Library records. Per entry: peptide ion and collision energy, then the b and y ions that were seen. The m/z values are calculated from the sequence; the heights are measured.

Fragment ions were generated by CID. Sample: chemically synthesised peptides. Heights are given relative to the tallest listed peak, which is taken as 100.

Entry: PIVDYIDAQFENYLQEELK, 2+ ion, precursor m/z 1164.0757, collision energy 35
389.239 3 y3
425.239 16 b4
518.282 13 y4
588.303 25 b5
646.341 19 y5
656.825 1 y10^2+
701.387 22 b6
756.372 2 y12^2+
759.425 26 y6
816.414 32 b7
887.451 17 b8
922.488 24 y7
951.960 2 y15^2+
1009.473 1 y16^2+
1015.509 39 b9
1036.531 52 y8
1059.007 4 y17^2+
1291.620 17 b11
1312.642 100 y10
1405.663 11 b12
1440.701 53 y11
1511.738 68 y12
1568.727 17 b13
1626.765 96 y13
1681.811 13 b14
1739.849 31 y14
1809.869 10 b15
1902.912 18 y15
1938.912 6 b16

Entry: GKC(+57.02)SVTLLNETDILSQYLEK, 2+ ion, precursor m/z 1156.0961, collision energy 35
346.154 4 b3
389.239 9 y3
433.186 7 b4
532.255 11 b5
552.303 17 y4
602.306 4 b11^2+
605.322 2 y10^2+
633.302 11 b6
659.819 9 b12^2+
669.843 13 y11^2+
680.361 15 y5
716.361 4 b13^2+
726.864 4 y12^2+
746.387 26 b7
767.393 72 y6
783.406 4 y13^2+
816.419 9 b15^2+
839.949 7 y14^2+
859.471 50 b8
880.477 52 y7
890.472 7 y15^2+
940.007 4 y16^2+
973.514 17 b9
983.523 9 y17^2+
993.562 41 y8
1018.522 13 b18^2+
1063.538 28 y18^2+
1083.043 39 b19^2+
1102.556 48 b10
1108.589 33 y9
1127.585 37 y19^2+
1203.604 7 b11
1209.636 41 y10
1318.631 26 b12
1338.679 28 y11
1431.715 28 b13
1452.722 100 y12
1544.799 33 b14
1565.806 76 y13
1631.831 7 b15
1678.890 30 y14
1759.890 17 b16
1779.938 57 y15
1879.006 7 y16
1922.953 11 b17
1966.038 7 y17

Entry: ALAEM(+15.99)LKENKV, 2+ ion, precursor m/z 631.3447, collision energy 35
185.128 10 b2
246.181 10 y2
256.166 14 b3
360.224 24 y3
385.208 10 b4
439.244 10 y7^2+
489.267 24 y4
503.766 24 y8^2+
532.244 33 b5
539.284 100 y9^2+
572.805 62 b10^2+
595.826 29 y10^2+
617.362 33 y5
645.328 24 b6
730.446 19 y6
773.423 14 b7
877.481 29 y7
902.465 43 b8
1006.524 14 y8
1016.508 43 b9
1077.561 24 y9

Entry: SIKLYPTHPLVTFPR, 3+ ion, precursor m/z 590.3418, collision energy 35
201.123 2 b2
310.182 2 y5^2+
329.218 3 b3
415.250 53 y7^2+
419.240 3 y3
442.302 20 b4
470.766 34 b8^2+
483.780 10 y8^2+
519.293 2 b9^2+
520.288 16 y4
534.303 3 y9^2+
575.835 16 b10^2+
582.830 46 y10^2+
605.366 9 b5
619.356 28 y5
625.369 7 b11^2+
664.362 100 y11^2+
675.893 1 b12^2+
720.904 78 y12^2+
732.440 9 y6
749.427 2 b13^2+
784.951 74 y13^2+
803.466 10 b7
829.493 77 y7
940.525 30 b8
966.552 3 y8
1164.652 2 y10

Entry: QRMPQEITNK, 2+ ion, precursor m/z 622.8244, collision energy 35
261.156 22 y2
285.167 22 b2
362.203 67 y3
416.207 22 b3
442.226 11 b7^2+
475.287 56 y4
480.745 22 y8^2+
492.750 11 b8^2+
549.772 44 b9^2+
558.795 11 y9^2+
604.330 78 y5
641.319 22 b5
770.361 89 b6
829.441 33 y7
883.445 100 b7
960.482 33 y8
984.493 56 b8
1098.536 33 b9
1116.583 11 y9

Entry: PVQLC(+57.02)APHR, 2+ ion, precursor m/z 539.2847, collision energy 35
175.119 12 y1
197.128 28 b2
240.638 2 y4^2+
312.178 4 y2
320.653 1 y5^2+
325.187 55 b3
377.195 2 y6^2+
409.231 54 y3
438.271 27 b4
441.224 45 y7^2+
452.229 10 b8^2+
480.268 51 y4
490.758 37 y8^2+
598.302 15 b5
640.298 87 y5
669.339 25 b6
753.382 81 y6
766.392 5 b7
881.441 100 y7
903.451 17 b8
980.509 9 y8

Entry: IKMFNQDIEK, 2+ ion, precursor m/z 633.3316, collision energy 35
242.186 9 b2
276.155 3 y2
373.227 11 b3
389.239 11 y3
504.266 5 y4
512.742 2 y8^2+
520.295 4 b4
576.790 40 y9^2+
746.368 16 y6
762.397 2 b6
877.424 17 b7
893.436 33 y7
990.508 6 b8
1024.477 100 y8
1119.550 11 b9

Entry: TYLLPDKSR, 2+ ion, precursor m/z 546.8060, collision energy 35
175.119 2 y1
262.151 1 y2
265.118 31 b2
301.666 11 y5^2+
358.208 6 y6^2+
378.202 45 b3
390.246 15 y3
414.751 24 y7^2+
491.286 10 b4
496.282 5 y8^2+
505.273 2 y4
602.326 100 y5
703.366 2 b6
715.410 34 y6
828.494 32 y7

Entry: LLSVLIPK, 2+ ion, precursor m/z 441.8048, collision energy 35
227.175 32 b2
244.166 10 y2
314.207 3 b3
357.250 7 y3
385.263 2 y7^2+
413.276 2 b4
470.334 5 y4
526.360 4 b5
569.402 4 y5
639.444 5 b6
656.434 100 y6
769.518 4 y7

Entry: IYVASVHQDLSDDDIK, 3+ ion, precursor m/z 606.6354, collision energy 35
260.197 2 y2
277.155 14 b2
376.223 3 b3
490.251 1 y4
563.798 5 b10^2+
593.273 2 y10^2+
642.807 3 y11^2+
664.828 1 b12^2+
686.323 6 y12^2+
692.310 2 y6
722.341 28 b13^2+
771.376 100 y14^2+
779.855 2 b14^2+
852.907 12 y15^2+